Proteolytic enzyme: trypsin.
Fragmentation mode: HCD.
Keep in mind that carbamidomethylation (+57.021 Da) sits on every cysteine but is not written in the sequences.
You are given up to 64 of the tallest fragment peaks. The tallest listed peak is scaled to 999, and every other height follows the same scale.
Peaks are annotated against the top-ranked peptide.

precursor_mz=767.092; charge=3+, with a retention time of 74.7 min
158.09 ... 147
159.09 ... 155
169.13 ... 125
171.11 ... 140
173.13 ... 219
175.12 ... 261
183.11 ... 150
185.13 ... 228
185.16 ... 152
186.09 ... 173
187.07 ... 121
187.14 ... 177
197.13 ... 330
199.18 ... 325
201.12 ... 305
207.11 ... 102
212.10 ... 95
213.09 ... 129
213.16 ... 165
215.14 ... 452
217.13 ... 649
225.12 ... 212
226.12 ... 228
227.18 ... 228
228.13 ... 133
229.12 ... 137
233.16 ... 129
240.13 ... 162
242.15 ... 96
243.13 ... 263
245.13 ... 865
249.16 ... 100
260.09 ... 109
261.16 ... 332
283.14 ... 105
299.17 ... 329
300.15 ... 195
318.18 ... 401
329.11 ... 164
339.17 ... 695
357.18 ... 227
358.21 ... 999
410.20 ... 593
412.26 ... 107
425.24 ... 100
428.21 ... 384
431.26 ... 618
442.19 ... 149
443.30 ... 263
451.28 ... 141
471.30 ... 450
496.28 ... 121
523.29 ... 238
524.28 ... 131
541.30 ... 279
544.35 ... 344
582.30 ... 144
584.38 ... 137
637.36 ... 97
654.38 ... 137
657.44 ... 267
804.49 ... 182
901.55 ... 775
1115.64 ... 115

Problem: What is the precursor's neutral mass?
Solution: From (m/z − 1.00728) × 3 we get 2298.254 Da.

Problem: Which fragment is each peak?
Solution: 261.16 -> y2, 318.18 -> y3, 431.26 -> y4, 544.35 -> y5, 657.44 -> y6, 804.49 -> y7, 901.55 -> y8, 451.28 -> y8++, 1115.64 -> y10, 243.13 -> b2, 357.18 -> b3, 428.21 -> b4, 541.30 -> b5, 654.38 -> b6, 225.12 -> b2-H2O, 339.17 -> b3-H2O, 410.20 -> b4-H2O, 523.29 -> b5-H2O, 524.28 -> b5-NH3, 637.36 -> b6-NH3, 215.14 -> a2, 158.09 -> internal NA-CO, 169.13 -> internal VP-CO, 171.11 -> internal LG, 173.13 -> internal LS-CO, 183.11 -> internal LS-H2O, 185.13 -> internal AL, 186.09 -> internal NA, 187.07 -> internal AD, 197.13 -> internal VP, 199.18 -> internal LL-CO, 201.12 -> internal LS, 217.13 -> internal PF-CO, 227.18 -> internal LL, 228.13 -> internal LN, 245.13 -> internal PF, 260.09 -> internal SDG, 299.17 -> internal LNA, 300.15 -> internal LAD, 358.21 -> internal PFL, 412.26 -> internal LNAL, 471.30 -> internal PFLI, 584.38 -> internal PFLIL

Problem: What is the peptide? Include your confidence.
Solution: ELNALLSDGSLADVPFLILGNK (confident)

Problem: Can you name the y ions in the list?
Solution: y2, y3, y4, y5, y6, y7, y8 and y10.